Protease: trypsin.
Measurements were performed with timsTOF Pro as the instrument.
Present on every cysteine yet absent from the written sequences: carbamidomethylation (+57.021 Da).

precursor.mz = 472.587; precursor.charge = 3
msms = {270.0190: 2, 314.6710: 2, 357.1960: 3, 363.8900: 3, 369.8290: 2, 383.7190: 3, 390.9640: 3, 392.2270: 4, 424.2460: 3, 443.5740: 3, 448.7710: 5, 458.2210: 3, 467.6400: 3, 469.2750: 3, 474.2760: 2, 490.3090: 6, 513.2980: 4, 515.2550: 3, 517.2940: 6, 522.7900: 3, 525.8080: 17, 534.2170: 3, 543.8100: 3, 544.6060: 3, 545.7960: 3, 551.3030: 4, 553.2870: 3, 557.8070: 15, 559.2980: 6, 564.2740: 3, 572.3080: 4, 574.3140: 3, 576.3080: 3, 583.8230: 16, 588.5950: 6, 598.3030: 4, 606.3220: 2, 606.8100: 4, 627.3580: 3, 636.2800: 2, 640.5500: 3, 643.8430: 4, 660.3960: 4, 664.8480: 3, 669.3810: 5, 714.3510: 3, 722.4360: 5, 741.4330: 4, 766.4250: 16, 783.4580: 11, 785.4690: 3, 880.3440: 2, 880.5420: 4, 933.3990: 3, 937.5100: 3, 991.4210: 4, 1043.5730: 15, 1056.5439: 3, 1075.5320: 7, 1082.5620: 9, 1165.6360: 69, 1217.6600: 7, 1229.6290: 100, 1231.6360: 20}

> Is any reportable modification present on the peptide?
No, nothing to report.

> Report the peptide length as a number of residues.
Peptide length = 13 residues.

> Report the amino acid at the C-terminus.
The residue is arginine (R).

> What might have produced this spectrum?
SVDSMIPIGRGQR (confidence 99%)

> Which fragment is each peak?
y7-NH3++ at 383.7190 | y7++ at 392.2270 | y12+++ at 443.5740 | y8++ at 448.7710 | y10++ at 557.8070 | y11-H2O++ at 606.3220 | y11-NH3++ at 606.8100 | y12++ at 664.8480 | y6-NH3 at 669.3810 | y7-NH3 at 766.4250 | y7 at 783.4580 | b10 at 1056.5439 | y11 at 1229.6290